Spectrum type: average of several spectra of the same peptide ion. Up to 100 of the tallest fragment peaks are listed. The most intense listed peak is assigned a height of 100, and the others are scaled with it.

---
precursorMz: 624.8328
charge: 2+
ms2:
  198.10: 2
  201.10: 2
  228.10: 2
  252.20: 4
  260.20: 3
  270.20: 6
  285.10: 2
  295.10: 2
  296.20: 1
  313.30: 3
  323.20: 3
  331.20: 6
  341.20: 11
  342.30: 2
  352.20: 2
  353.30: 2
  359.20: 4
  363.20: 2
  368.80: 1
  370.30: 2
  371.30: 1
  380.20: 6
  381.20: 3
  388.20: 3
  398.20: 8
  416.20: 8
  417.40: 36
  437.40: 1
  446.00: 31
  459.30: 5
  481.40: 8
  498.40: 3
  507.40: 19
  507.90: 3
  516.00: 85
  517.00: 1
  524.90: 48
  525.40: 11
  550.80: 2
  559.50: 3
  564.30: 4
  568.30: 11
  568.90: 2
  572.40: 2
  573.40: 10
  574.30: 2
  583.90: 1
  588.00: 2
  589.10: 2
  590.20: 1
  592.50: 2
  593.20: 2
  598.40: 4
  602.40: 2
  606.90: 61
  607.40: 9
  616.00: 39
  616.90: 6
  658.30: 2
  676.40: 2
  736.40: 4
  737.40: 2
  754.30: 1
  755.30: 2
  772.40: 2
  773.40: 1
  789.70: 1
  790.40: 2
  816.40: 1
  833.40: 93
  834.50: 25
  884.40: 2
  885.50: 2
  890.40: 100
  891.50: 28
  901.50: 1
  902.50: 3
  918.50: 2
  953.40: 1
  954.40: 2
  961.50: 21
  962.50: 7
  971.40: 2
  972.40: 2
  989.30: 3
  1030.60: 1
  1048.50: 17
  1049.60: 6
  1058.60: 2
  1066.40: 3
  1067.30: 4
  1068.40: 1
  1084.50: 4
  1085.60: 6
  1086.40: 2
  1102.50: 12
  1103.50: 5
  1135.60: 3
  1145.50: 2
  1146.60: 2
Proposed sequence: LSSAGPYNQAIK
Chance of being right: 99%
PTMs: none
Elemental formula: C55H89N15O18
Theoretical neutral mass: 1247.6510 Da
Species: Schizosaccharomyces pombe
Ion assignments: [(890.40, "y8"), (833.40, "y7"), (524.90, "y10^2"), (616.00, "precursor-H2O^2"), (417.40, "y7^2"), (446.00, "y8^2"), (891.50, "y8 13C"), (834.50, "y7 13C"), (961.50, "y9"), (1048.50, "y10"), (1102.50, "b11"), (341.20, "b4-H2O"), (568.30, "y11^2"), (573.40, "y5"), (416.20, "b5"), (398.20, "b5-H2O"), (481.40, "y9^2"), (962.50, "y9 13C"), (1049.60, "y10 13C"), (270.20, "b3-H2O"), (1103.50, "b11 13C"), (459.30, "y4"), (1084.50, "b11-H2O"), (359.20, "b4"), (736.40, "y6"), (388.20, "a5"), (989.30, "b10"), (1135.60, "y11"), (972.40, "b10-NH3"), (574.30, "y5 13C"), (201.10, "b2"), (790.40, "b8"), (737.40, "y6 13C")]

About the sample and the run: The sample was taken from Schizosaccharomyces pombe. Fragmentation used: CID. Fragment m/z values are accurate only to about 0.5.